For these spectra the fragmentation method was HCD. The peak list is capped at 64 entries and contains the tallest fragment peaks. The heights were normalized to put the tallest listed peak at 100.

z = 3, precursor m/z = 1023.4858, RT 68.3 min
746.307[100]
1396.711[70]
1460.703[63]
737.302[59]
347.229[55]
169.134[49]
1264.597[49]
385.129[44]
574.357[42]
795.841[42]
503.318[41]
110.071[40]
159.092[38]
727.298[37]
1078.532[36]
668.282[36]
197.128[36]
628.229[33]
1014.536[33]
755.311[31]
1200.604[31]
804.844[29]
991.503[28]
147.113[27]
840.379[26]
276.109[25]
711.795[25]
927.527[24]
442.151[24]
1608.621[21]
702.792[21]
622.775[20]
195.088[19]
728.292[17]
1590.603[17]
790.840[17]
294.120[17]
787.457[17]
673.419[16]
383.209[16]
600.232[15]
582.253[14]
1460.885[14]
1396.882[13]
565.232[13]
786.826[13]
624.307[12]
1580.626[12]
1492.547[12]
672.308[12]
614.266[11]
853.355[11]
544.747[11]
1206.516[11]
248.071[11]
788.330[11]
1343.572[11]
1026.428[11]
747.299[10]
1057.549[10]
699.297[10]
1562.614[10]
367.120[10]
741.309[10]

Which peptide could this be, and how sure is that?
- SC[Carbamidomethyl]HGWVLGEHGDSSVPVWSGM[Oxidation]NVAGVSLK	near certain

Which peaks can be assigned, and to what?
746.307 → b14-H2O(2+)
347.229 → y3
169.134 → internal VP-CO
385.129 → b3
574.357 → y6
795.841 → b15-H2O(2+)
503.318 → y5
110.071 → Imm-H
159.092 → Imm-W
727.298 → b6
668.282 → b12(2+)
197.128 → internal VP
628.229 → b5
755.311 → b14(2+)
804.844 → b15(2+)
147.113 → y1
840.379 → b7
711.795 → b13(2+)
927.527 → y10-CH4SO
442.151 → b4
702.792 → b13-H2O(2+)
195.088 → internal HG
787.457 → y8
673.419 → y7
383.209 → internal PVW
600.232 → a5
582.253 → b10(2+)
624.307 → y12-NH3(2+)
248.071 → b2
367.120 → b3-H2O